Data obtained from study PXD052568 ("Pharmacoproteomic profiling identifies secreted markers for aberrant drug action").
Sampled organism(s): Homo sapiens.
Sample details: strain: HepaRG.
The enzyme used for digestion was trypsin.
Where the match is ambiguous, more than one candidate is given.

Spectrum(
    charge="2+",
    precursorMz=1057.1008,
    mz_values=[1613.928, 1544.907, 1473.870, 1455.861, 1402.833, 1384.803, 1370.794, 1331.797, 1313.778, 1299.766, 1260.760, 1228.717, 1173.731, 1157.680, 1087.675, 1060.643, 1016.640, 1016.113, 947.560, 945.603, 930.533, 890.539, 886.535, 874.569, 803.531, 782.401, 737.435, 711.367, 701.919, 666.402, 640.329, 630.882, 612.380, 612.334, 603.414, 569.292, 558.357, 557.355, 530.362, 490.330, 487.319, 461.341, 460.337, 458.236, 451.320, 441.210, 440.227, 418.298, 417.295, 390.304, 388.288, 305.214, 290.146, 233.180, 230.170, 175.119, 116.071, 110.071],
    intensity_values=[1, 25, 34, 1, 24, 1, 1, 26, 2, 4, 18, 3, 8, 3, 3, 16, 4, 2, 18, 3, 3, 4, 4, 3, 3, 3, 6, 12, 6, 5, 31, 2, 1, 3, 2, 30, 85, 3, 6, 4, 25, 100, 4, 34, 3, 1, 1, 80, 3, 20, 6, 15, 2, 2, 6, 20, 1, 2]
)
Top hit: [+304.2071]-LC[+47.9847]AAAASILGK[+304.2071]PADR - 90%
Precursor error: +0.6 ppm
Matched intensity: 63%
Cleavages seen: 13 of 14
Order taken from the database: P12-A13
Explained peaks:
418.298	b1
1473.870	y12
458.236	y4
640.329	b3
569.292	b2
1331.797	y10
1544.907	y13
1402.833	y11
390.304	a1
175.119	y1
947.560	y6
1260.760	y9
1060.643	y7
305.214	cleaved tag
711.367	b4
1173.731	y8
737.435	y12 2+
530.362	int K[+304.2071]P
701.919	y11 2+
666.402	y10 2+
490.330	int GK[+304.2071]
890.539	y5
930.533	y6-NH3
782.401	b5
612.334	a3
290.146	y2
630.882	y9 2+
603.414	int LGK[+304.2071]
1313.778	y10-H2O
440.227	y4-H2O
1455.861	y12-H2O
441.210	y4-NH3